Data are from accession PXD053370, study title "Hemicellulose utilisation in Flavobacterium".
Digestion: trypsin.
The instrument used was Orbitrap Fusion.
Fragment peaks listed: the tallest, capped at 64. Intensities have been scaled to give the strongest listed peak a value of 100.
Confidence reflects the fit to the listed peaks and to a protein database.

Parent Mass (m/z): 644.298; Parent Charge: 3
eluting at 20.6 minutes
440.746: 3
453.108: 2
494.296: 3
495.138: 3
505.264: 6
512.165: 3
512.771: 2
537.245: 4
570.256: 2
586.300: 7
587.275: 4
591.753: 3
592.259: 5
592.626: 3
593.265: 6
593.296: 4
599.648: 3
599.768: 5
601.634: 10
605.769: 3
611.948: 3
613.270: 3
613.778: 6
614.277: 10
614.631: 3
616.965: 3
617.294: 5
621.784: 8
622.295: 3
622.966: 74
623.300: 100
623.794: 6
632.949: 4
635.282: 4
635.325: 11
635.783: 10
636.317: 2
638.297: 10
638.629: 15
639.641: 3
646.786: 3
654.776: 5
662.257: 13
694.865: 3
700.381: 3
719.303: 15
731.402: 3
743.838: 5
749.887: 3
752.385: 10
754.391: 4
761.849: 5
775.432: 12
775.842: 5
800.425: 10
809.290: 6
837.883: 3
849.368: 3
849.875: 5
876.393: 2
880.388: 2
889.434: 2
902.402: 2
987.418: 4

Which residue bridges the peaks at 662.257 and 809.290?
The gap is 147.033, which matches methionine (M) with oxidation, residue mass 147.035.

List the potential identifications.
* M(ox)RENDM(ox)LEKEEIFSK: very high

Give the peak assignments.
y7 2+ at 440.746; y4 at 494.296; y8 2+ at 505.264; parent-CH4SO 3+ at 622.966; parent-CH4SO 3+ M+1 at 623.300; y10 2+ at 635.325; parent-H2O 3+ at 638.297; parent-NH3 3+ at 638.629; b10 2+ at 654.776; b5 at 662.257; b11 2+ at 719.303; y6 at 752.385; b12 2+ at 775.842; b6 at 809.290; b13 2+ at 849.368; b13 2+ M+1 at 849.875; b8-CH4SO at 987.418

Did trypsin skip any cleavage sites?
2 found, after R2 and K9.

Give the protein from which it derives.
DNA-binding protein (BB050_00445, A0AAC9CWY9, Flavobacterium anhuiense), residues 6 to 20 (not unique: other genes encoding it, 1).

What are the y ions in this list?
y4, y6, y7, y8 and y10.